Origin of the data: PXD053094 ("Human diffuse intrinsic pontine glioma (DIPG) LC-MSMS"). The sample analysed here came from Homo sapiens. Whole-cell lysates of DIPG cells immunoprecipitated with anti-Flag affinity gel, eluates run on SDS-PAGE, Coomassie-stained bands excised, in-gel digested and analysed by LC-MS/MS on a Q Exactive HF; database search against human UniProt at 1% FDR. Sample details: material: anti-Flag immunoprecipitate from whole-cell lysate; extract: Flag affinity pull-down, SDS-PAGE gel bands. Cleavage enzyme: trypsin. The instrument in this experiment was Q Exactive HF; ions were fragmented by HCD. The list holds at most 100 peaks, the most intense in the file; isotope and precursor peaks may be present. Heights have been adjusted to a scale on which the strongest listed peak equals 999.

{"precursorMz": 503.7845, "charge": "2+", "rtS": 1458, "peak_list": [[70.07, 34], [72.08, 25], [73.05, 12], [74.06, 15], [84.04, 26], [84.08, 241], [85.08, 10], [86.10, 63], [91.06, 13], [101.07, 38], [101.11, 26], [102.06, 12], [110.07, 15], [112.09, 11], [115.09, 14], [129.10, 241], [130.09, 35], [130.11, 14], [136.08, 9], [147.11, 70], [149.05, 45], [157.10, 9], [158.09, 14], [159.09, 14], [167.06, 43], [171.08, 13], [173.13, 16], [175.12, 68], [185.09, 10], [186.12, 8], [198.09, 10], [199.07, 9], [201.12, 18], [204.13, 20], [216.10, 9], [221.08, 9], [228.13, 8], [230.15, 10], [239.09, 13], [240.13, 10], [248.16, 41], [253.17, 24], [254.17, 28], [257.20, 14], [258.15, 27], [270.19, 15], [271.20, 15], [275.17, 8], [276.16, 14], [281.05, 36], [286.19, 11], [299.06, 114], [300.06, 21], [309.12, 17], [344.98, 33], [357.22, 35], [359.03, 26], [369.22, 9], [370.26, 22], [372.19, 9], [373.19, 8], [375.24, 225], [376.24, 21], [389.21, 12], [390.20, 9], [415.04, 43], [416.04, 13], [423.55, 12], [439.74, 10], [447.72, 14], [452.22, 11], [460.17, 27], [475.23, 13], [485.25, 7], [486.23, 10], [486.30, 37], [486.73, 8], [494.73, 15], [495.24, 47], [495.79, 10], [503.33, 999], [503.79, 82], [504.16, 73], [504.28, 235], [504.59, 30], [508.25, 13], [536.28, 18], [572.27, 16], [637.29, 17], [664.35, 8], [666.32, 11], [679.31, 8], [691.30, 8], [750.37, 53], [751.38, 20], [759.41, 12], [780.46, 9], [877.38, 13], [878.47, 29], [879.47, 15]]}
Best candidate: KKIEMETK
Match confidence: 99%
Lower-ranked matches: none
Mods: none | Chemical formula: C43H79N11O14S | Calculated monoisotopic mass: 1005.5529 Da | Precursor error: +1.6 ppm | Share of listed intensity explained: 27% | Cleavages seen: 6 of 7 | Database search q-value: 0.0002 | Species: Homo sapiens | Measured neutral mass: 1005.554 Da | Order taken from the database: M5-E6
Explained peaks: immonium T (74.06), immonium E-H2O (84.04), immonium K-NH3 (84.08), immonium K-NH3 isotope (85.08), immonium L/I (86.10), a1 (101.11), immonium E (102.06), y1-H2O (129.10), y1-NH3 (130.09), y1-H2O isotope (130.11), y1 (147.11), y2-H2O (230.15), y2 (248.16), b2 (257.20), y7++ (439.74), precursor++ (503.79), y4 (508.25), y5 (637.29), y6 (750.37), y6 isotope (751.38), b6 (759.41), y7 (878.47), y7 isotope (879.47)